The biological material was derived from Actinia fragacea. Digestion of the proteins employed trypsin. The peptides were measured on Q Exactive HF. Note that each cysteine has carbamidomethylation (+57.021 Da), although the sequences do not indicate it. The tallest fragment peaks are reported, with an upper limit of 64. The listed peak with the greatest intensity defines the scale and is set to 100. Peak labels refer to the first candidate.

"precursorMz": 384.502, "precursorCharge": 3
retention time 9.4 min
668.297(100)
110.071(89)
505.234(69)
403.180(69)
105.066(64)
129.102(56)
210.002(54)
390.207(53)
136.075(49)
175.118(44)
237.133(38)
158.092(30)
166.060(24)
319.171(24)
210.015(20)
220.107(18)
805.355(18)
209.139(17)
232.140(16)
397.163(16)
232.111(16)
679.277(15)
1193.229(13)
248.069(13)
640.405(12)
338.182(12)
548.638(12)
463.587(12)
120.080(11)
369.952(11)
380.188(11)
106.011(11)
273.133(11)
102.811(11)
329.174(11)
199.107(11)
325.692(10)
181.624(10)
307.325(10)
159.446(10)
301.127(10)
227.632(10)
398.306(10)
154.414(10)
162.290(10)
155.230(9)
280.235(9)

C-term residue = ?
Arginine, symbol R.

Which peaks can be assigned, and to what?
110.071: immonium H
136.075: immonium Y
158.092: y1-NH3+
175.118: y1+
209.139: internal VH-CO
232.140: y2+
237.133: internal VH
248.069: b2+
273.133: internal HY-CO
301.127: internal HY
319.171: y3+
390.207: y4+
397.163: internal CVH
403.180: y7++
505.234: y5+
668.297: y6+
805.355: y7+

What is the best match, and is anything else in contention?
SCVHYDASGR, 0.99

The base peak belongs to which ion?
The peak at m/z 668.297 belongs to y6+, i.e. the last 6 residues (YDASGR), charge 1+.

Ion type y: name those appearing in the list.
y1, y2, y3, y4, y5, y6 and y7.